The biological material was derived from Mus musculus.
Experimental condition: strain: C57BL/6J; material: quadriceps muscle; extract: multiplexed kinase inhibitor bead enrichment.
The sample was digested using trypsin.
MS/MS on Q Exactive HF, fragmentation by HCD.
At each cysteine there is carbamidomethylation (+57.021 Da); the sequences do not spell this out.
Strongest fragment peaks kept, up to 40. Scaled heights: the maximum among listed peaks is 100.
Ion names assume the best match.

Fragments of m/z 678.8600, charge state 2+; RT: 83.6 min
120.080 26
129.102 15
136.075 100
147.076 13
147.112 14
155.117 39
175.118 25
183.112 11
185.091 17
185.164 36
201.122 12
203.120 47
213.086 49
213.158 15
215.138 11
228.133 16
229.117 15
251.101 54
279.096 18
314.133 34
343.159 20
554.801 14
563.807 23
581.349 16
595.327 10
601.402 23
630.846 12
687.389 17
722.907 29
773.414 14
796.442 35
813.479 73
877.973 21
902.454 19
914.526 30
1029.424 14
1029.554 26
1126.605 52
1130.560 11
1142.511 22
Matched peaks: y1 175.118; y5 601.402; y7 813.479; y8 914.526; y9 1029.554; y10 1126.605; y10(2+) 563.807; y10-H2O(2+) 554.801; a2 203.120; internal PDT 314.133
Potential peptides:
1. VMPDTPDILLSR, probability 99%
Mods: none; Molecular formula: C59H101N15O19S; Theoretical neutral mass: 1355.7119 Da; Precursor mass error: -4.7 ppm; Matched intensity: 33%; Measured neutral mass: 1355.705 Da; Termini: one end was not made by the enzyme; Residues the ladder does not order: V1-M2, P6-D7, I8-S11